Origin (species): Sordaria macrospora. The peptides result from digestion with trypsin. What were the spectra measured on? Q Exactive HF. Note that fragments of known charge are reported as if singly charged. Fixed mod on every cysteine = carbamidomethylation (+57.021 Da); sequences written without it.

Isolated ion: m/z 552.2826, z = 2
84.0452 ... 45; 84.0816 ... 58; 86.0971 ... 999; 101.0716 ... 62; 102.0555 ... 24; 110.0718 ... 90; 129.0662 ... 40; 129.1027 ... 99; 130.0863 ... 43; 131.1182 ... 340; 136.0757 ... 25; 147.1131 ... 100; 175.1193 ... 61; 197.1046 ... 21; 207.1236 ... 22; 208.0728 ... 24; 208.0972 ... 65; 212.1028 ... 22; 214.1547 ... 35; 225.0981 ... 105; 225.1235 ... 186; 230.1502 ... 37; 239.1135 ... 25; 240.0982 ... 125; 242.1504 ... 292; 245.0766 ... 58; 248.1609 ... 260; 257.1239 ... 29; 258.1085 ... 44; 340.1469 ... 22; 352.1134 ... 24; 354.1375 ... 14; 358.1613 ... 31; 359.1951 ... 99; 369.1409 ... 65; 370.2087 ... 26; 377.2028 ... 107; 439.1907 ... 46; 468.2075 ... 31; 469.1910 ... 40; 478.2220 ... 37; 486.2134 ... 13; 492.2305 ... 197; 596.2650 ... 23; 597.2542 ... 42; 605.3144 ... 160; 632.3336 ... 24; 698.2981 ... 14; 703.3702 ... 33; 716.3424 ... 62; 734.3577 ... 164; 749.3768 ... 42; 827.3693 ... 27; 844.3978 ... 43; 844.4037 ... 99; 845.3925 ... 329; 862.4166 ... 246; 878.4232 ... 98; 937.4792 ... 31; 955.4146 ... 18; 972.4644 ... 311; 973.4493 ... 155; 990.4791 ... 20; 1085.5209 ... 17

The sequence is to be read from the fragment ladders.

The precursor appears at m/z 552.2826 with charge 2+; its neutral mass is 1102.551 Da.

y ladder as read from the C-terminus, with water plus a proton (19.018) as the base:
y1 147.1131: +128.0953 = K
y2 248.1609: +101.0478 = T
y3 377.2028: +129.0419 = E
y4 492.2305: +115.0277 = D
y5 605.3144: +113.0839 = L/I
y6 734.3577: +129.0433 = E
y7 862.4166: +128.0589 = Q
y8 990.4791: +128.0625 = Q
MH+ minus the last y ion: 113.08 = L/I

b ions read from the N-terminal end; the starting point is a proton (1.007):
b2 242.1504: +241.1431 = a gap (could be L/I + Q, in either order)
b3 370.2087: +128.0583 = Q

Calculated mass 1102.551 Da; matched peptide IQQELDETK. Caveat: nothing in these steps tells L from I.

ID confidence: 0.99
Marked peaks:
mz,ion
84.0452,imm. E-H2O
84.0816,imm. K-NH3
86.0971,imm. L/I
101.0716,imm. Q
102.0555,imm. E
129.1027,y1-H2O
130.0863,y1-NH3
147.1131,y1
214.1547,a2
225.1235,b2-NH3
230.1502,y2-H2O
240.0982,int. QE-H2O
242.1504,b2
245.0766,int. DE
248.1609,y2
257.1239,int. QQ
258.1085,int. QE
358.1613,int. ELD
359.1951,y3-H2O
370.2087,b3
377.2028,y3
492.2305,y4
605.3144,y5
716.3424,y6-H2O
734.3577,y6
844.4037,y7-H2O
845.3925,y7-NH3
862.4166,y7
972.4644,y8-H2O
973.4493,y8-NH3
990.4791,y8